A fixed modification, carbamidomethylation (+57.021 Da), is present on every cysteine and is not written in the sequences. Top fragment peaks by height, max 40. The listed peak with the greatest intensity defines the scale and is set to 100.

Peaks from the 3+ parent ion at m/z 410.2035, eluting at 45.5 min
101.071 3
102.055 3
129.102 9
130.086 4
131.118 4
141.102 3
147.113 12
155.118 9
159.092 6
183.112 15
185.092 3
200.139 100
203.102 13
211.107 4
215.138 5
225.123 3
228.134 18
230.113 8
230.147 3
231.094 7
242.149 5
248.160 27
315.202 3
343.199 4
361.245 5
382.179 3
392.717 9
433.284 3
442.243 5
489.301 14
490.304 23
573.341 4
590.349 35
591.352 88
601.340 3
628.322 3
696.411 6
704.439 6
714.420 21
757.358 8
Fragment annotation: 147.113 [y1 +K] | 442.243 [y4 +SHA] | 628.322 [y5 +W] | 757.358 [y6 +E] | 231.094 [b2 +TE] | 129.102 [y1-H2O] | 130.086 [y1-NH3] | 200.139 [y2-H2O] | 203.102 [a2] | 101.071 [imm Q] | 102.055 [imm E] | 159.092 [imm W]
Ranked matches: {"TELQEWSHAK": 0.90}
Chemical formula: C54H81N15O18 | Calculated monoisotopic mass: 1227.5884 Da | Precursor mass error: +0.2 ppm | Matched intensity: 34%

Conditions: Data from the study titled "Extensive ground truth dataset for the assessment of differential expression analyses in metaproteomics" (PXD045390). The enzyme used for digestion was trypsin. Fragmentation was carried out by HCD, with Orbitrap Exploris 480 as the instrument.